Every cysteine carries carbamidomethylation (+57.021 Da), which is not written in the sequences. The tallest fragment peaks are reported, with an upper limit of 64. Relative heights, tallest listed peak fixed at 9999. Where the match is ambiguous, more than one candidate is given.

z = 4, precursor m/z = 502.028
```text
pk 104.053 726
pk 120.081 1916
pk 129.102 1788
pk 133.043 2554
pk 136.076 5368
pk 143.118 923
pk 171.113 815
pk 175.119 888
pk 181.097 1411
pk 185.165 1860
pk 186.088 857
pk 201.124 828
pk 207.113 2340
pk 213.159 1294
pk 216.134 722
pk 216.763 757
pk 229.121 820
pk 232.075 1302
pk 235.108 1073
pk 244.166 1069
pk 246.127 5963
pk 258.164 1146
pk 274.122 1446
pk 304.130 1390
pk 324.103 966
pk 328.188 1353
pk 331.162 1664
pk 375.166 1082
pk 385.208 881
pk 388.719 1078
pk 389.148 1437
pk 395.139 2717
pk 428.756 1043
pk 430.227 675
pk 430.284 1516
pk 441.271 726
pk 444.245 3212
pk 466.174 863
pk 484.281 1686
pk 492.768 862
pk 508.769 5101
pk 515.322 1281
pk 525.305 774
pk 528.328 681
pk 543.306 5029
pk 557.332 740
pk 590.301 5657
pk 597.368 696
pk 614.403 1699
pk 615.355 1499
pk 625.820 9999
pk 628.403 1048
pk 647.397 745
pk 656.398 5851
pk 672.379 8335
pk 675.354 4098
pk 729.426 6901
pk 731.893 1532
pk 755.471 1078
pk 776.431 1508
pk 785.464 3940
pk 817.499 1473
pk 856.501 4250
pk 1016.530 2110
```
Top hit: SKDIVLVAYCALGSQRPK - 99%
Modified residues: only the fixed ones | Elemental formula: C88H149N25O26S | Bond coverage: 14 of 17 | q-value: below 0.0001 | Protein: Aldo-keto reductase family 1, member C19 (Akr1c19, G3X9Y6) | Residues: 208-225 | Residues the ladder does not order: S1-K2, Q15-R16, P17-K18
Peak identities: 129.102 [y1-18]; 133.043 [C(cam) immonium]; 136.076 [Y immonium]; 143.118 [internal VA-28]; 171.113 [internal VA]; 185.165 [internal IV-28]; 207.113 [internal AY-28]; 213.159 [internal IV]; 216.134 [b2]; 232.075 [internal CA]; 235.108 [internal AY]; 244.166 [y2]; 324.103 [internal YC]; 328.188 [internal DIV]; 331.162 [b3]; 395.139 [internal AYC]; 428.756 [y8(2+)]; 441.271 [internal DIVL]; 444.245 [b4]; 466.174 [internal AYCA]; 508.769 [y9(2+)]; 525.305 [b5-18]; 528.328 [y4]; 590.301 [y10(2+)]; 615.355 [y5]; 625.820 [y11(2+)]; 628.403 [a6]; 656.398 [b6]; 672.379 [y6]; 675.354 [y12(2+)]; 731.893 [y13(2+)]; 755.471 [b7]; 785.464 [y7]; 856.501 [y8]; 1016.530 [y9]

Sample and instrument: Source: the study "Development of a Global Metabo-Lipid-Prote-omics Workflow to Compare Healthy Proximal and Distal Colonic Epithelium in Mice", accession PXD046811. The sample is from Mus musculus. Sample details: genotype: wild type; health: healthy. Digestion of the proteins employed trypsin. Instrument: Q Exactive HF-X, HCD.